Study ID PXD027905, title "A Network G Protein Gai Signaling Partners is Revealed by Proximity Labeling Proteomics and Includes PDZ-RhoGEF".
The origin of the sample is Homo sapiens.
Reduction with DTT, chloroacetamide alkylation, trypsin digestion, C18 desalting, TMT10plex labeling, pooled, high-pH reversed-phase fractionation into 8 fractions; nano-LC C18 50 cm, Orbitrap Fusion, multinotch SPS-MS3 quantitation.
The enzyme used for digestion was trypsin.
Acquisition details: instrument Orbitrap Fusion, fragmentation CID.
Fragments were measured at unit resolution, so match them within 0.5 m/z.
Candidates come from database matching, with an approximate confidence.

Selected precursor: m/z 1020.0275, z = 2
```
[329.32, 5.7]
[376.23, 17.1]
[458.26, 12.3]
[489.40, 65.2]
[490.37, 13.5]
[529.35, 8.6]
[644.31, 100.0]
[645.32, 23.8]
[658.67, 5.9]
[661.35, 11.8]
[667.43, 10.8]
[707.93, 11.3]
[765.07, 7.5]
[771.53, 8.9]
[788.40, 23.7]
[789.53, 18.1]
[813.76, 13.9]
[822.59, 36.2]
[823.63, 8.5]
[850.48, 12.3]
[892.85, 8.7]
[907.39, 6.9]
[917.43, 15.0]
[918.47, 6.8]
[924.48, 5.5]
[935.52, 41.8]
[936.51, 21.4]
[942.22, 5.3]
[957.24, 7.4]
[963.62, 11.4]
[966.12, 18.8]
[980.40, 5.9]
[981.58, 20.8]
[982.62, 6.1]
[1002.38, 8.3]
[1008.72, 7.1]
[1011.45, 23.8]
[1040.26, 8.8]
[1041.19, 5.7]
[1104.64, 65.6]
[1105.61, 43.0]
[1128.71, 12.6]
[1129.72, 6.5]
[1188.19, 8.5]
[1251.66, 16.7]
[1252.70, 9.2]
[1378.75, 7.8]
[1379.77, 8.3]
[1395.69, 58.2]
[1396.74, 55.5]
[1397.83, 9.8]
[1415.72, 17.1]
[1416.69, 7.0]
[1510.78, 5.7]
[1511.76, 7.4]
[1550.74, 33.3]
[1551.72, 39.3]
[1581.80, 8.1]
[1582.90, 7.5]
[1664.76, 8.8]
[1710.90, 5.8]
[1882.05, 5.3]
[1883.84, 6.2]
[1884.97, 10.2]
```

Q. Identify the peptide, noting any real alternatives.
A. {"[TMT6plex]-VEADGSFPSMQGDLK[TMT6plex]": "confident, 99%"}

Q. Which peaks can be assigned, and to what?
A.
| m/z | ion |
|---|---|
| 376.23 | y1 +K[TMT6plex] |
| 489.40 | y2 +L |
| 661.35 | y4 +GD |
| 789.53 | y5 +Q |
| 1104.64 | y8 +PSM |
| 1251.66 | y9 +F |
| 1395.69 | y11 +GS |
| 1510.78 | y12 +D |
| 1581.80 | y13 +A |
| 1710.90 | y14 +E |
| 329.32 | b1 +[TMT6plex]-V |
| 458.26 | b2 +E |
| 529.35 | b3 +A |
| 644.31 | b4 +D |
| 788.40 | b6 +GS |
| 935.52 | b7 +F |
| 1550.74 | b13 |
| 771.53 | y5-H2O |
| 917.43 | b7-H2O |
| 490.37 | y2 M+1 |
| 645.32 | b4 M+1 |
| 936.51 | b7 M+1 |
| 1105.61 | y8 M+1 |
| 1252.70 | y9 M+1 |
| 1396.74 | y11 M+1 |
| 1551.72 | b13 M+1 |
| 1582.90 | y13 M+1 |

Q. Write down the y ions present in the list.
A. y1, y2, y4, y5, y8, y9, y11, y12, y13 and y14.

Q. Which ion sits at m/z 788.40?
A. The ion b6 gives the peak at m/z 788.40; it corresponds to the first 6 residues (VEADGS), charge 1+.